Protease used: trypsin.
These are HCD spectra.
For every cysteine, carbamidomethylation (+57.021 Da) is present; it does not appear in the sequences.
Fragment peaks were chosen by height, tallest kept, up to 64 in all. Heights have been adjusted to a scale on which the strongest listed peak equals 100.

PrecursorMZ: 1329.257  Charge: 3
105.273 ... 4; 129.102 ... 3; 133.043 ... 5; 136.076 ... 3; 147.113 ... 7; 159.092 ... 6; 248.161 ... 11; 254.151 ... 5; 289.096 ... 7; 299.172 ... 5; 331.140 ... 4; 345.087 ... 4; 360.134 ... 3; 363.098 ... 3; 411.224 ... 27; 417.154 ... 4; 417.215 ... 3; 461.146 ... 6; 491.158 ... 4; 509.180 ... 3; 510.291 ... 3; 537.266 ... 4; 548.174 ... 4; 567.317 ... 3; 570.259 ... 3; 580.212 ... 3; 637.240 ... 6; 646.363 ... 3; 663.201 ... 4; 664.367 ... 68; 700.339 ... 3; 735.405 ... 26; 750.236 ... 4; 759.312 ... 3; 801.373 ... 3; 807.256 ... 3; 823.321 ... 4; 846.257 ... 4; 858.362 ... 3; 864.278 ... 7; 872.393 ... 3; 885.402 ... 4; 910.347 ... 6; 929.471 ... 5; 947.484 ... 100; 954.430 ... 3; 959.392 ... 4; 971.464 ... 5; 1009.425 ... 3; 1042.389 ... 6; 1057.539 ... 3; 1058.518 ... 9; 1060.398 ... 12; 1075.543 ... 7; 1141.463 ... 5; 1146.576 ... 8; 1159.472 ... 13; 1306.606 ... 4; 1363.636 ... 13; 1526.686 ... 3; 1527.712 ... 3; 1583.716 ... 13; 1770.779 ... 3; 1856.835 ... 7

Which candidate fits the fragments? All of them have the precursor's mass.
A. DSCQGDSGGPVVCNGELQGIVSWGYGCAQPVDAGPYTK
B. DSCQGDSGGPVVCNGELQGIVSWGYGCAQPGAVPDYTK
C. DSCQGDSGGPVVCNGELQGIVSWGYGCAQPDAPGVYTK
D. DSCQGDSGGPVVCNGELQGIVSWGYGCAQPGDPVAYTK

Which one? C, DSCQGDSGGPVVCNGELQGIVSWGYGCAQPDAPGVYTK.

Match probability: 99%
Peak assignments: y9 at 947.484 | y6 at 664.367 | y3 at 411.224 | y7 at 735.405 | b12 at 1159.472 | y13 at 1363.636 | y15 at 1583.716 | b11 at 1060.398 | y2 at 248.161 | y10-17 at 1058.518 | y11 at 1146.576 | internal CQ at 289.096 | y10 at 1075.543 | b9 at 864.278 | y1 at 147.113 | y17 at 1856.835 | b11-18 at 1042.389 | internal CQGD at 461.146 | imm W at 159.092 | y9-18 at 929.471 | b12-18 at 1141.463 | imm C(cam) at 133.043 | internal GPV at 254.151 | internal LQG at 299.172 | internal PDAPGV at 537.266 | b3-18 at 345.087 | b5 at 548.174 | b9-18 at 846.257 | internal SWG at 331.140 | b6 at 663.201 | y12 at 1306.606 | y16^2+ at 885.402 | internal GCAQ at 417.154 | b7 at 750.236 | b4 at 491.158 | imm Y at 136.076 | y14 at 1526.686 | y4 at 510.291 | internal CAQ at 360.134 | y1-18 at 129.102 | internal PGVY at 417.215 | y10-18 at 1057.539 | y5 at 567.317 | b8 at 807.256 | y6-18 at 646.363 | b3 at 363.098